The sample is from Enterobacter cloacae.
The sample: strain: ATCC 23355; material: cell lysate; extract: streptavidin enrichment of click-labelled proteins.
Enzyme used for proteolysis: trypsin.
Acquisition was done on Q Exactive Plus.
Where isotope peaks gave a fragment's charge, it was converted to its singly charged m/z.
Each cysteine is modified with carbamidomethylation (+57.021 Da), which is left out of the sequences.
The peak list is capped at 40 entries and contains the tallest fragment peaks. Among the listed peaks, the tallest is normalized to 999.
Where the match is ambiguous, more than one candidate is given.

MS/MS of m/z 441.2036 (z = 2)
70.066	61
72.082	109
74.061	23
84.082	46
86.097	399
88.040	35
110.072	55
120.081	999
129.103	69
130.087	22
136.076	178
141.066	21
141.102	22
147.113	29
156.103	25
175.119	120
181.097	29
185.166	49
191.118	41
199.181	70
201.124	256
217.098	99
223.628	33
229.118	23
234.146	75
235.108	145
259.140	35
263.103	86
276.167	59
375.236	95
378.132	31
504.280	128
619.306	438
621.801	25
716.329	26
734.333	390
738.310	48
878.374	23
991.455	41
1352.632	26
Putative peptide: FDDEVTR, confident, 99%
PTMs: none; Chemical formula: C37H56N10O15; Calculated monoisotopic mass: 880.3927 Da; Matched intensity: 67%; Backbone bonds with an ion: 6 of 6; Residues whose order the peaks leave open: none
Fragment assignments: 72.08 [immonium V]; 74.06 [immonium T]; 88.04 [immonium D]; 120.08 [immonium F]; 175.12 [y1]; 201.12 [int. VT]; 229.12 [int. EV]; 235.11 [a2]; 259.14 [y2-NH3]; 263.10 [b2]; 276.17 [y2]; 375.24 [y3]; 378.13 [b3]; 504.28 [y4]; 619.31 [y5]; 716.33 [y6-H2O]; 734.33 [y6]